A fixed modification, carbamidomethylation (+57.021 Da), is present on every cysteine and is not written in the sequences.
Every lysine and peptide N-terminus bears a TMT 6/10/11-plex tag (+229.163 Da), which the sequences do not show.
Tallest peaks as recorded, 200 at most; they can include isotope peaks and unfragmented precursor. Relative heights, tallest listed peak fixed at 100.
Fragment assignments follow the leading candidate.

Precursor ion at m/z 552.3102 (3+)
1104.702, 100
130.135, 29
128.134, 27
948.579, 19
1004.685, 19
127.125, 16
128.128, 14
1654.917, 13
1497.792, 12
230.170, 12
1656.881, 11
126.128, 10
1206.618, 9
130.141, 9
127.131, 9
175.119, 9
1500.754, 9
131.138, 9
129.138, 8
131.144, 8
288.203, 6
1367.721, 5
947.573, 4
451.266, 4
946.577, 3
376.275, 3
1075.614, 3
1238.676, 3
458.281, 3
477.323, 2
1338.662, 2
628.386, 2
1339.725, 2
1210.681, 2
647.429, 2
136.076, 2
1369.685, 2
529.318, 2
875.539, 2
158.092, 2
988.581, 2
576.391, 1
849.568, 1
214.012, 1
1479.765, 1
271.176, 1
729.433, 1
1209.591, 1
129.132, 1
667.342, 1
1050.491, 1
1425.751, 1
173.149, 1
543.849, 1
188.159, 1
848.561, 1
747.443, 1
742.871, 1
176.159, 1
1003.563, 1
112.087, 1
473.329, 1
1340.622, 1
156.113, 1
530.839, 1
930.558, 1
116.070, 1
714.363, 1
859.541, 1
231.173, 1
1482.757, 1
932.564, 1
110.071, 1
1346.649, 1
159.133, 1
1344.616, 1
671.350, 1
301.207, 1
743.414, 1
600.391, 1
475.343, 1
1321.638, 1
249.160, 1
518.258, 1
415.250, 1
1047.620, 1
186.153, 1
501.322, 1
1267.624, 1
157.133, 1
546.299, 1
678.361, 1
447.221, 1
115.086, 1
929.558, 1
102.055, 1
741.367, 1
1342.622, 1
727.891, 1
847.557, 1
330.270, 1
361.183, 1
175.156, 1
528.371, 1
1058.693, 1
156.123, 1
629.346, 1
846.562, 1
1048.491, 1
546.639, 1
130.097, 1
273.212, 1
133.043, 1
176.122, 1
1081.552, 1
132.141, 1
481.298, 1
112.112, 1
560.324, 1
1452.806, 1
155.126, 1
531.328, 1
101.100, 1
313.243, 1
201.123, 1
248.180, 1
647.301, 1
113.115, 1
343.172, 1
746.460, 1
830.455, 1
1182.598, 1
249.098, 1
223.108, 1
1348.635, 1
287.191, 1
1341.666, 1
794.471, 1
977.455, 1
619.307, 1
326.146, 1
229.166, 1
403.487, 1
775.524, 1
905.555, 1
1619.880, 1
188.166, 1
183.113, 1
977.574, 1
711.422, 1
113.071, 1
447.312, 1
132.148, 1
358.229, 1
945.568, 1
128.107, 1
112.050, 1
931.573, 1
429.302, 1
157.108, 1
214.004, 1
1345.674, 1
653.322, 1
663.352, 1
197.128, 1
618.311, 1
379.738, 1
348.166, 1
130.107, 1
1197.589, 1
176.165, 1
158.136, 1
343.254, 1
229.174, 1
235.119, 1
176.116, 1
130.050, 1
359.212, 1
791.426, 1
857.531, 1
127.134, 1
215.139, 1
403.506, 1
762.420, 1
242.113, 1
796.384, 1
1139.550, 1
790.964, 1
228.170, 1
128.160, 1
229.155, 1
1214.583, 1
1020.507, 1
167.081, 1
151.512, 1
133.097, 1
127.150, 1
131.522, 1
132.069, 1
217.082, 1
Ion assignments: y(1) +R = 175.12, y(2) +L = 288.20, y(5) +SYE = 667.34, y(6) +E = 796.38, b(1) +A = 301.21, b(2) +N = 415.25, b(4) +SK = 859.54, b(5) +E = 988.58, b(6) +S = 1075.61, b(7) +Y = 1238.68, b(8) +E = 1367.72, y(1)-H2O = 157.11, y(1)-NH3 = 158.09, y(2)-NH3 = 271.18, a(1) = 273.21, a(6) = 1047.62, a(7) = 1210.68, a(8) = 1339.73, precursor = 1654.92, imm. E = 102.06, imm. R-NH3 = 112.09, imm. Y = 136.08, tag ion = 230.17, tag reporter = 126.13, tag reporter = 127.13, tag reporter = 127.13, tag reporter = 127.13, tag reporter = 128.13, tag reporter = 128.13, tag reporter = 129.13, tag reporter = 129.14, tag reporter = 130.14, tag reporter = 130.14, tag reporter = 131.14, tag reporter = 131.14, y(1) isotope = 176.12, tag ion isotope = 231.17
Possible sequences:
  ANSKESYELR (prob. 90%)
Theoretical neutral mass: 1653.9092 Da
Precursor error: -0.2 ppm
Backbone bonds with an ion: 8 of 9
Source protein: Large ribosomal subunit protein eL22 (RPL22, P35268)
Protein's organism: Homo sapiens
Peptide ends: one end was not made by the enzyme
Residues the ladder does not order: S3-K4

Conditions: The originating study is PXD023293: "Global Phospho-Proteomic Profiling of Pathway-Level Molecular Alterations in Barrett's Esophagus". Biological source: Homo sapiens. Experimental condition: material: esophageal biopsy; multiplexed: Barrett's esophagus, paired adjacent normal and non-Barrett's control biopsies. The proteins underwent trypsin digestion. Instrument | Q Exactive HF-X. Peaks come from MaxQuant's processed lists, in which most multiply charged fragments are given as 1+.